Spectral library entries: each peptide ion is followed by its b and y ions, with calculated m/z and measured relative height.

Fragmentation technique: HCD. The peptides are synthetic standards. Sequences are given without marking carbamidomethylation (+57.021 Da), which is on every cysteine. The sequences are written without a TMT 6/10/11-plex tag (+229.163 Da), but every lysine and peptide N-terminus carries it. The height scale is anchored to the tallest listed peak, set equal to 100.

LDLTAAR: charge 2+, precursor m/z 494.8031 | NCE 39
814.487 = 14 b6,
743.450 = 32 b5,
672.413 = 38 b4,
646.352 = 20 y6,
571.365 = 28 b3,
531.325 = 75 y5,
458.281 = 75 b2,
418.241 = 8 y4,
343.254 = 16 b1,
317.193 = 6 y3,
246.156 = 7 y2,
175.119 = 100 y1

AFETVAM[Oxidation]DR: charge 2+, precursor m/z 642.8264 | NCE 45
848.472 = 12 b6,
777.434 = 23 b5,
678.366 = 66 b4,
577.318 = 59 b3,
448.276 = 30 b2,
301.207 = 47 b1,
290.146 = 22 y2,
175.119 = 100 y1

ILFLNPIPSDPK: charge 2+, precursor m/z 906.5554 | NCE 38
1339.782 = 3 b10,
1096.620 = 1 y8,
1040.671 = 4 b7,
982.577 = 4 y7,
927.586 = 4 b6,
830.534 = 20 b5,
772.440 = 18 y5,
716.491 = 13 b4,
603.407 = 25 b3,
588.355 = 1 y3,
473.328 = 100 y2,
456.338 = 21 b2,
376.276 = 9 y1,
343.254 = 20 b1

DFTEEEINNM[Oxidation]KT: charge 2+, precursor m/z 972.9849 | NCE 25
1093.525 = 33 b7,
980.441 = 33 b6,
913.456 = 100 b11 2+,
852.445 = 33 y5,
722.356 = 33 b4,
345.197 = 33 b1

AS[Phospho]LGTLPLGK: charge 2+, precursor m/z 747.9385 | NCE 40
1027.671 = 5 y8,
914.587 = 10 y7,
857.566 = 4 y6,
756.518 = 12 y5,
643.434 = 100 y4,
638.311 = 2 b4,
546.381 = 8 y3,
468.206 = 5 b2,
433.297 = 44 y2,
376.276 = 27 y1,
301.207 = 42 b1

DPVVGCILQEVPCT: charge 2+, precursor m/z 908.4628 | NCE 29
1439.777 = 43 b11,
1340.708 = 29 b10,
1211.666 = 9 b9,
1083.607 = 16 b8,
970.523 = 19 b7,
857.439 = 10 b6,
640.387 = 11 b4,
541.318 = 7 b3,
476.217 = 5 y4,
377.149 = 100 y3,
345.197 = 25 b1,
280.096 = 15 y2

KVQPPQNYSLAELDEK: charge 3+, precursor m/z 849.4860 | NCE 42
1250.762 = 1 b7,
1136.719 = 1 b6,
1046.593 = 4 y7,
933.509 = 12 y6,
862.472 = 11 y5,
814.555 = 44 b3,
750.932 = 5 b9 2+,
733.429 = 17 y4,
707.416 = 6 b8 2+,
686.497 = 23 b2,
625.885 = 25 b7 2+,
620.345 = 21 y3,
587.428 = 48 b1,
568.863 = 20 b6 2+,
505.318 = 48 y2,
504.834 = 3 b5 2+,
456.308 = 24 b4 2+,
407.781 = 100 b3 2+,
376.276 = 41 y1,
343.752 = 23 b2 2+,
294.218 = 18 b1 2+

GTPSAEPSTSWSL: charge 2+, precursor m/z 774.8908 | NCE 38
1144.568 = 8 b10,
1057.536 = 5 b9,
956.489 = 7 b8,
869.457 = 2 b7,
777.378 = 1 y7,
772.404 = 100 b6,
643.361 = 26 b5,
572.324 = 13 b4,
405.213 = 2 y3,
388.239 = 21 b2,
287.192 = 3 b1,
219.134 = 8 y2,
132.102 = 3 y1

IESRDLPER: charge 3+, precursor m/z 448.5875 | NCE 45
629.325 = 9 y5,
585.322 = 1 b8 2+,
559.329 = 8 b3,
514.298 = 31 y4,
501.254 = 2 y8 2+,
472.297 = 22 b2,
436.733 = 7 y7 2+,
415.732 = 52 b5 2+,
401.214 = 34 y3,
358.219 = 6 b4 2+,
343.254 = 27 b1,
315.166 = 1 y5 2+,
304.162 = 9 y2,
175.119 = 100 y1

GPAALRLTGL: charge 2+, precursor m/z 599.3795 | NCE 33
911.567 = 43 y9,
743.477 = 10 y7,
672.440 = 9 y6,
639.403 = 34 b5,
559.356 = 9 y5,
533.832 = 36 b9 2+,
526.319 = 66 b4,
505.321 = 30 b8 2+,
456.287 = 10 y9 2+,
455.282 = 23 b3,
454.798 = 17 b7 2+,
403.255 = 8 y4,
398.256 = 100 b6 2+,
290.171 = 26 y3,
287.192 = 81 b1,
189.123 = 20 y2,
132.102 = 7 y1

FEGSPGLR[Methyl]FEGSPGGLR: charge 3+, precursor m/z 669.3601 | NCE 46
919.463 = 21 y9,
917.493 = 7 b7,
916.481 = 10 b16 2+,
859.939 = 3 b15 2+,
831.428 = 3 b14 2+,
804.409 = 35 b6,
772.395 = 18 y8,
750.900 = 11 y15 2+,
747.387 = 9 b5,
710.875 = 5 b11 2+,
682.364 = 6 b10 2+,
678.873 = 9 y13 2+,
650.335 = 100 b4,
643.352 = 33 y7,
586.331 = 6 y6,
563.303 = 60 b3,
545.294 = 7 y10 2+,
544.309 = 7 b8 2+,
506.281 = 27 b2,
499.299 = 26 y5,
402.246 = 9 y4,
377.239 = 24 b1,
345.224 = 3 y3,
288.203 = 3 y2,
250.153 = 3 y5 2+,
175.119 = 100 y1